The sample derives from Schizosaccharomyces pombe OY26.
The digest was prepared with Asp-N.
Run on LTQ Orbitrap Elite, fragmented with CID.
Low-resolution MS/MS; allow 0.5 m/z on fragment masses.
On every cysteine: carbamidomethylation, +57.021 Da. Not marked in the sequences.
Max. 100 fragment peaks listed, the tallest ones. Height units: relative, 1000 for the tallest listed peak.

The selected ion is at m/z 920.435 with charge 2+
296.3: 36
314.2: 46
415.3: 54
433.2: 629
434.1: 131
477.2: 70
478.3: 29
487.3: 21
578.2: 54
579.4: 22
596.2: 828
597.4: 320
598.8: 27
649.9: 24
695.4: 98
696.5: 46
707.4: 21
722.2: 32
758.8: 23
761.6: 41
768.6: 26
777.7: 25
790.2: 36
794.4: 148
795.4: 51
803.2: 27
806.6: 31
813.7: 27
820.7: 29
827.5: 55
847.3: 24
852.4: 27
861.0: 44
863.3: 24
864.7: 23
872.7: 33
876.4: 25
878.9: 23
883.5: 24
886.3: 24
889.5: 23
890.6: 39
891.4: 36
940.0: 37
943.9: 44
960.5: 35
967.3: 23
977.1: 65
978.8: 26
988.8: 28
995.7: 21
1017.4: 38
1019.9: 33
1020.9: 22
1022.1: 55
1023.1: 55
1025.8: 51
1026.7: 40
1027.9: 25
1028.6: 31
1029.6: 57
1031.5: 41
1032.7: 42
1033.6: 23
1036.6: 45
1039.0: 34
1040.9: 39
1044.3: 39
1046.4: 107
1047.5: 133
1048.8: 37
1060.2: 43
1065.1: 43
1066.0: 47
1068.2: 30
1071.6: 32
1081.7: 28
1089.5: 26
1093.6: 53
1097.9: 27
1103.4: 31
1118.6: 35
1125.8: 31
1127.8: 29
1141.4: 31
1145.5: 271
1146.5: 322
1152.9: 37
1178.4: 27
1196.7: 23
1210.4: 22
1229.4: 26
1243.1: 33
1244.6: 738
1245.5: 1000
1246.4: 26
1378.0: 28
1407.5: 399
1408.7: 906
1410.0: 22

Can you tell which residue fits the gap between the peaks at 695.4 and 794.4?
Subtraction gives 99.0, which matches the residue mass of valine (V) (99.1).

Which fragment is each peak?
433.2 -> y4 | 434.1 -> y4 isotope | 578.2 -> y5-H2O | 596.2 -> y5 | 597.4 -> y5 isotope | 695.4 -> y6 | 696.5 -> y6 isotope | 794.4 -> y7 | 795.4 -> y7 isotope | 1046.4 -> b9 | 1145.5 -> b10 | 1244.6 -> b11 | 1407.5 -> b12

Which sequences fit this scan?
DYITEHSSLVVYPTDT
Assignment confidence: secure

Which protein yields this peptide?
Putative alpha,alpha-trehalose-phosphate synthase [UDP-forming] 106 kDa subunit (SPAC2E11.16c, O14081), residues 252 to 267.

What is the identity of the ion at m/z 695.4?
The ion observed at m/z 695.4 is y6. It represents the last 6 residues (VYPTDT), charge 1+.

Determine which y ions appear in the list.
y4, y5, y6 and y7.

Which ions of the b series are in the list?
b9, b10, b11 and b12.